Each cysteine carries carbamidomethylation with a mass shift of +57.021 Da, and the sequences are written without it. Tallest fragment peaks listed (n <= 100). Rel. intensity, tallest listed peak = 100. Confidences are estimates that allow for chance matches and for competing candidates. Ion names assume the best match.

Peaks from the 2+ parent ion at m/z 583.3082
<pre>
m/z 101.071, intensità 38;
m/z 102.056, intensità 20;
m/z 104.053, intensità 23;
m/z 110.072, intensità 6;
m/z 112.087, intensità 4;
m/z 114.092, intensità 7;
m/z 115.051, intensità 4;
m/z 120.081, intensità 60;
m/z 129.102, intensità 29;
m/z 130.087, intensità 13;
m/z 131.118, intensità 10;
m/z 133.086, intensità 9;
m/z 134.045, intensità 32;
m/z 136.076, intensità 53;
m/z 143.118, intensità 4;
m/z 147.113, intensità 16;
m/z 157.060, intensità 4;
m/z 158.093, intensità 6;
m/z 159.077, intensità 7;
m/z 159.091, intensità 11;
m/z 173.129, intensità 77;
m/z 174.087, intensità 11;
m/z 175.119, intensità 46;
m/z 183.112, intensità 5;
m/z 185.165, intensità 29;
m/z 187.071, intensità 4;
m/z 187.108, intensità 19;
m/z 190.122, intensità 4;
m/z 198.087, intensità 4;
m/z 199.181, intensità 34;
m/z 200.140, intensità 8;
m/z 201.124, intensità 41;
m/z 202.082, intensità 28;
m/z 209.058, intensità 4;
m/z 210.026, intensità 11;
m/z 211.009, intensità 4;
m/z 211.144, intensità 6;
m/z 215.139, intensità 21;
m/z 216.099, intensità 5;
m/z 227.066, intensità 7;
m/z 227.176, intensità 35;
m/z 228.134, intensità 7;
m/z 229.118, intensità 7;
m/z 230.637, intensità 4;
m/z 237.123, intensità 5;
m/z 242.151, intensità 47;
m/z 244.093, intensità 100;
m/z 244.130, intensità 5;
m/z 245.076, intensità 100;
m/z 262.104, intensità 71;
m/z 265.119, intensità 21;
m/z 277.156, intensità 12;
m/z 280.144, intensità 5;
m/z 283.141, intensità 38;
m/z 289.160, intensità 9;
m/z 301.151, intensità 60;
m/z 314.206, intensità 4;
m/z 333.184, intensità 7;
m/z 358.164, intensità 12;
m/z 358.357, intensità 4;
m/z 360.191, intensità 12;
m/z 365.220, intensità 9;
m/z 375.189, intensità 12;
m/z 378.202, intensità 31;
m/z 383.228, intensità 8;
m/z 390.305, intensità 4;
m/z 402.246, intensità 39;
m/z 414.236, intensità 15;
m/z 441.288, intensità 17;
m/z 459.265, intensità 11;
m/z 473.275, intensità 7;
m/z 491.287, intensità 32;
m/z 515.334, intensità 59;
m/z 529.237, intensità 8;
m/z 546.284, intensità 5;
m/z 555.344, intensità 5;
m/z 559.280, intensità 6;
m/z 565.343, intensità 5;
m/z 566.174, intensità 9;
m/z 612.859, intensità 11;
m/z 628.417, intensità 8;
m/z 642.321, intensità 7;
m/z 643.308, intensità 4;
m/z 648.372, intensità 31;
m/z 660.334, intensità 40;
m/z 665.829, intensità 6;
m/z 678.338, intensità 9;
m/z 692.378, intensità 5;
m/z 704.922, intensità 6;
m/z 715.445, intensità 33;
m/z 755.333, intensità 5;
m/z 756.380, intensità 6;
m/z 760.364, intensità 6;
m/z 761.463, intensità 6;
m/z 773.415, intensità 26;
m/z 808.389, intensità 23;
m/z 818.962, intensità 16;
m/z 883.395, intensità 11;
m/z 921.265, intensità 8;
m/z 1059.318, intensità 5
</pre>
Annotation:
134.05  y1 +D
262.10  y2 +Q
375.19  y3 +L
202.08  b2 +NS
301.15  b3 +V
414.24  b4 +L
244.09  y2-18
245.08  y2-17
358.16  y3-17
283.14  b3-18
660.33  b6-18
773.42  b7-18
174.09  a2
314.21  int. VLT
360.19  int. LTY-18
378.20  int. LTY
491.29  int. LTYL
101.07  imm(Q)
136.08  imm(Y)
Interpretation: NSVLTYLLQD
P(correct): 99%
Modifications: none | Precursor error: -0.7 ppm | Explained intensity: 39% | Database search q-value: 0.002 | Protein: Kinesin-like protein (Tb10.61.1750, Q388B7) | Residues: 765-774 | Precursor neutral mass: 1164.602 Da | Cleavage: one end was not made by the enzyme | Order not fixed by the main ion series: N1-S2, T5-L7

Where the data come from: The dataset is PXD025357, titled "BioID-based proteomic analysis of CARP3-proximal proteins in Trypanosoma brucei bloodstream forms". The sample analysed here came from Trypanosoma brucei. Conditions of this sample: material: cells; time: bloodstream form. The protein sample was treated with trypsin for digestion. Instrument = Q Exactive. The software merged each recognised isotope cluster into one peak at charge 1.